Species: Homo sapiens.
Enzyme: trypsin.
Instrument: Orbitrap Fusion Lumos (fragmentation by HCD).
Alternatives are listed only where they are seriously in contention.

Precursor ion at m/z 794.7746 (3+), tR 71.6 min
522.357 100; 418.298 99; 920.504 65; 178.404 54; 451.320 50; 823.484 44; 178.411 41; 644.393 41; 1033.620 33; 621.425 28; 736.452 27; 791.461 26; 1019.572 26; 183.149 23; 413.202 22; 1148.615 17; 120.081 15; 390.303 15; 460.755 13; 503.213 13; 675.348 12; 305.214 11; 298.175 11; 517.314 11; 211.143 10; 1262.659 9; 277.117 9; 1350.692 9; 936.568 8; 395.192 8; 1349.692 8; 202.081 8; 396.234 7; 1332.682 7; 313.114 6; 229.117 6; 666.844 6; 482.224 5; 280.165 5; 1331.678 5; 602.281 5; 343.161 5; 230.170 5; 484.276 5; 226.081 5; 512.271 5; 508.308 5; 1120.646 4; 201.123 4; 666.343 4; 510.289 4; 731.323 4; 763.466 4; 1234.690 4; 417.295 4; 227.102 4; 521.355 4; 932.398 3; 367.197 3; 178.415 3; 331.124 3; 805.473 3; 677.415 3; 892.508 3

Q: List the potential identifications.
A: [TMTpro]-IPEFEVENSPLSDVAK[TMTpro]
Conf.: 99%
Runners-up: nothing close

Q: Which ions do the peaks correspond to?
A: 451.32 is y1 | 522.36 is y2 | 621.43 is y3 | 736.45 is y4 | 823.48 is y5 | 936.57 is y6 | 1033.62 is y7 | 517.31 is y7^2+ | 1120.65 is y8 | 1234.69 is y9 | 418.30 is b1 | 644.39 is b3 | 791.46 is b4 | 920.50 is b5 | 1019.57 is b6 | 1148.62 is b7 | 1262.66 is b8 | 1349.69 is b9 | 805.47 is y5-H2O | 508.31 is y7-H2O^2+ | 1331.68 is b9-H2O | 390.30 is a1 | 763.47 is a4 | 892.51 is a5 | 183.15 is internal PL-CO | 201.12 is internal LS | 202.08 is internal NS | 211.14 is internal PL | 227.10 is internal PE | 229.12 is internal EV | 277.12 is internal EF | 280.17 is internal SPL-H2O | 298.18 is internal SPL | 313.11 is internal ENS-H2O | 331.12 is internal ENS | 343.16 is internal VEN | 413.20 is internal PLSD | 503.21 is internal PEFE | 512.27 is internal PLSDV | 602.28 is internal PEFEV | 731.32 is internal PEFEVE | 120.08 is immonium F | 305.21 is cleaved tag | 1332.68 is b9-H2O isotope | 1350.69 is b9 isotope

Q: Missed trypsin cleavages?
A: None were missed.

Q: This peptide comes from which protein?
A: HAUS augmin-like complex subunit 6 (HAUS6, Q7Z4H7), residues 499 to 514.

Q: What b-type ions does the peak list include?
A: b1, b3, b4, b5, b6, b7, b8 and b9.

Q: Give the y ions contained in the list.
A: y1, y2, y3, y4, y5, y6, y7, y8 and y9.